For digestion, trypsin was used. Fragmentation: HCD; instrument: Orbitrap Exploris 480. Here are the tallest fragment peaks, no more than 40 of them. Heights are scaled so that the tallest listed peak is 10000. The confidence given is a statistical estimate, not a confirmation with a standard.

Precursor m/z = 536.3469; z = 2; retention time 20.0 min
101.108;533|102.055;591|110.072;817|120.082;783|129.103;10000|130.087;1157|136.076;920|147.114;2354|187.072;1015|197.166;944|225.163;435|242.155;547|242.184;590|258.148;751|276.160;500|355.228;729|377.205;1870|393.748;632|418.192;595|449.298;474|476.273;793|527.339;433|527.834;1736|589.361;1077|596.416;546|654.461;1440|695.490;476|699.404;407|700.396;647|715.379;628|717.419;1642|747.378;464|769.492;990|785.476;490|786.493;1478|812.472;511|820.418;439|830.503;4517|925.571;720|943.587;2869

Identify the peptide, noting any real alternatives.
KLIQLVTEK
Confidence in the match: 99%

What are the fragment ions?
129.103 is y1-H2O, 830.503 is y7, 943.587 is y8, 147.114 is y1, 377.205 is y3, 527.834 is precursor-NH3²⁺, 717.419 is y6, 130.087 is y1-NH3, 589.361 is y5, 476.273 is y4, 258.148 is y2-H2O, 925.571 is b8, 700.396 is y6-NH3, 102.055 is E immonium, 242.184 is b2, 596.416 is b5, 101.108 is a1, 276.160 is y2, 695.490 is b6, 225.163 is b2-NH3, 527.339 is precursor-H2O²⁺, 699.404 is y6-H2O